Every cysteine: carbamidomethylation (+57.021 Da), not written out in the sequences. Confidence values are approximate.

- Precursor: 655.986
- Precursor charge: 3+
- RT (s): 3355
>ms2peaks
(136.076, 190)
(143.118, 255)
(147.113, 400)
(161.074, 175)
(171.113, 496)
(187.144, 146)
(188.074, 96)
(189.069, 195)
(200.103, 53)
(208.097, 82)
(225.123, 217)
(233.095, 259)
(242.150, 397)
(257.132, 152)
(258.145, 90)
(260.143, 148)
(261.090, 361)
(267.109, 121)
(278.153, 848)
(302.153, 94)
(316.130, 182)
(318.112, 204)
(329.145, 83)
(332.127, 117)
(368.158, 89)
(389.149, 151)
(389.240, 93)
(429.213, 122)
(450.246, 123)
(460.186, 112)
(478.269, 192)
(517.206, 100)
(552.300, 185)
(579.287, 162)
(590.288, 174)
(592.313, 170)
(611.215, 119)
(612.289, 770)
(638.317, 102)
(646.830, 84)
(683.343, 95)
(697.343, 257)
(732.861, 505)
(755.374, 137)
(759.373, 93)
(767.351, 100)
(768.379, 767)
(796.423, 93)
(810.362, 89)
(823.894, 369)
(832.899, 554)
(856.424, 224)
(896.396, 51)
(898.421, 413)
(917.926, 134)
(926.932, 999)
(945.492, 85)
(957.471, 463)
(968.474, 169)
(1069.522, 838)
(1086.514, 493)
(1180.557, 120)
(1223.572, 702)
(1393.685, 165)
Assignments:
147.113 → y1+
278.153 → y2+
478.269 → y4+
592.313 → y5+
755.374 → y6+
856.424 → y7+
957.471 → y8+
1086.514 → y9+
1223.572 → y10+
612.289 → y10++
1393.685 → y12+
697.343 → y12++
732.861 → y13++
768.379 → y14++
832.899 → y15++
898.421 → y16++
926.932 → y17++
171.113 → b2+
302.153 → b3+
260.143 → y2-H2O+
759.373 → y14-H2O++
823.894 → y15-H2O++
917.926 → y17-H2O++
143.118 → a2+
161.074 → int. GM-CO
189.069 → int. GM
200.103 → int. AAG
233.095 → int. ME-CO
242.150 → int. AGI
261.090 → int. ME
267.109 → int. HE
318.112 → int. GME
329.145 → int. EAAG
332.127 → int. MEA
368.158 → int. HET
389.149 → int. GMEA
136.076 → imm Y
Call: LGMEAAGIHETTYNSIMK
ID confidence: near certain
Monoisotopic mass: 1964.9336 Da | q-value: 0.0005 | Precursor neutral mass: 1964.936 Da | Peptide ends: one end was not made by the enzyme

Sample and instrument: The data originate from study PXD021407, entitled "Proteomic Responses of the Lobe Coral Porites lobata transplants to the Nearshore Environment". Sample from Porites lobata. Conditions of this sample: material: coral fragment; extract: host S9 post-mitochondrial protein fraction, tryptic digest. Protein cleavage by trypsin. Instrument: Q Exactive (fragmentation by HCD).